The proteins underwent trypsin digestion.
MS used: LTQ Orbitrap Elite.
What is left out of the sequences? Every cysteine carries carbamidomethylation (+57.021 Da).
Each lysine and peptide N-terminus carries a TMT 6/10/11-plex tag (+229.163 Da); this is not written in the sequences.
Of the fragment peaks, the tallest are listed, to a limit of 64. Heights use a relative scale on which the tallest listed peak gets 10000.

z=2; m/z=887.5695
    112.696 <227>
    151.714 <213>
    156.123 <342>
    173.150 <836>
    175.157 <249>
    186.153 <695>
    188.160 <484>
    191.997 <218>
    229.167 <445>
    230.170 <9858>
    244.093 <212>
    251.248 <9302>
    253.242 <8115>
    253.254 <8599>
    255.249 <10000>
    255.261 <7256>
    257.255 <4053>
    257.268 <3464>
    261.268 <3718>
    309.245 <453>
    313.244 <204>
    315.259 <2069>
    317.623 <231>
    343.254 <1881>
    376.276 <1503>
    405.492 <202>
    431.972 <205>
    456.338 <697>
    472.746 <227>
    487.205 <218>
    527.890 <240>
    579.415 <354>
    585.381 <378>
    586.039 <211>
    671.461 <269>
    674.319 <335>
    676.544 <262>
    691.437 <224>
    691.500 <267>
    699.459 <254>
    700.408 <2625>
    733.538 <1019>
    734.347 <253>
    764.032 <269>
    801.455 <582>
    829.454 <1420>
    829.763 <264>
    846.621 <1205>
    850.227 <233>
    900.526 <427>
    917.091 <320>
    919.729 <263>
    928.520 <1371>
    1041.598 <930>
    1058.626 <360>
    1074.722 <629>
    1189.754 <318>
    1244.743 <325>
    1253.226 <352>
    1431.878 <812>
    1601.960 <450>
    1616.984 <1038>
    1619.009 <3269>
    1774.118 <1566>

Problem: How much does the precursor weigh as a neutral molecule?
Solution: 1773.124 Da, from (m/z − 1.00728) × 2.

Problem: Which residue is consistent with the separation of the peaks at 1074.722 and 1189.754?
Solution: Spacing 115.032 -> aspartate (D), residue mass 115.027.

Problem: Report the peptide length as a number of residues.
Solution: Number of residues: 9.

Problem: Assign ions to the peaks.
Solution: 230.170 -> intact tag, 315.259 -> a1, 343.254 -> b1, 376.276 -> y1, 456.338 -> b2, 585.381 -> b3, 700.408 -> b4, 733.538 -> y2, 801.455 -> a5, 829.454 -> b5, 846.621 -> y3, 900.526 -> a6, 928.520 -> b6, 1041.598 -> b7, 1074.722 -> y5, 1189.754 -> y6, 1431.878 -> y8, 1774.118 -> parent

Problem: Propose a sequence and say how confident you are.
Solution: ILEDEVLKK
Estimated confidence: confident, 99%